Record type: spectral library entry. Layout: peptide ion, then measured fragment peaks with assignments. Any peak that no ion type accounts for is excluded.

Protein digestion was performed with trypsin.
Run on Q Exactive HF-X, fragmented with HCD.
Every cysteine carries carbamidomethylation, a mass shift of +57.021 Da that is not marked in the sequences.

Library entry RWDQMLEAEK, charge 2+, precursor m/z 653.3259
  m=102.057 h=22 E immonium
  m=104.055 h=25 M immonium
  m=129.104 h=80 y_1-H2O
  m=130.088 h=44 y_1-NH3
  m=147.115 h=100 y_1
  m=258.149 h=25 y_2-H2O
  m=276.159 h=19 y_2
  m=347.193 h=34 y_3
  m=458.222 h=27 b_3
  m=644.812 h=22 p-NH3++
  m=717.318 h=19 b_5
  m=830.409 h=23 b_6
  m=831.401 h=11 y_7-NH3
  m=959.452 h=42 b_7
  m=1030.490 h=26 b_8
  m=1159.535 h=30 b_9
Probability: 99%